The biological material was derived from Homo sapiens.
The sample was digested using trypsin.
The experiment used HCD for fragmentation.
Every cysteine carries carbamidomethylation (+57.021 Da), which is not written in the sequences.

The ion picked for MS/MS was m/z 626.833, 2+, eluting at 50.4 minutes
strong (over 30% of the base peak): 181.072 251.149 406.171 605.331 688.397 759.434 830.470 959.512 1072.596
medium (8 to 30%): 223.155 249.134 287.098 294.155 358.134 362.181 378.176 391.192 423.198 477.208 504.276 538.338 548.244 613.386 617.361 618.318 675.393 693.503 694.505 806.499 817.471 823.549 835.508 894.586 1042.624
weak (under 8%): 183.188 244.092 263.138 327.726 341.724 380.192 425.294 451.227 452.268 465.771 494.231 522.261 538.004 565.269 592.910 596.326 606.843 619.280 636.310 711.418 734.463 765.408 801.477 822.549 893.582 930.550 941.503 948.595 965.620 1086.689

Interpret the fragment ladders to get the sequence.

The precursor at m/z 626.833 with charge 2+ has a neutral mass of 1251.651 Da.

The y ladder begins at 19.018 (water plus a proton) and is read from the C-terminus:
y ion 391.192: +372.174 = possibly W + W
y ion 504.276: +113.084 = L/I
y ion 617.361: +113.085 = L/I
y ion 688.397: +71.036 = A
y ion 759.434: +71.037 = A
y ion 830.470: +71.036 = A
y ion 959.512: +129.042 = E
y ion 1072.596: +113.084 = L/I
Delta (MH+ - last y): 180.06 = H with the terminal +43.01

Stepping through the b ions from the N-terminus, beginning from a proton (1.007):
b1 181.072: +180.065 = H with the terminal +43.01
b2 294.155: +113.083 = L/I
b3 423.198: +129.043 = E
b4 494.231: +71.033 = A
b5 565.269: +71.038 = A
b6 636.310: +71.041 = A

Partial sequence: [+43.0058]-HLEAAALL(372.174 Da). L = Leu or Ile.

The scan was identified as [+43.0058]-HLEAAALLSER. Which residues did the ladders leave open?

SER weighs 372.176, for the gap of 372.174.
Whole peptide: calculated 1251.657 Da, measured 1251.651.

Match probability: 0.99
Ion assignments:
y3	391.192
y4	504.276
y5	617.361
y6	688.397
y7	759.434
y8	830.470
y9	959.512
y10	1072.596
b1	181.072
b2	294.155
b3	423.198
b4	494.231
b5	565.269
b6	636.310
y9-18	941.503
parent-17(2+)	618.318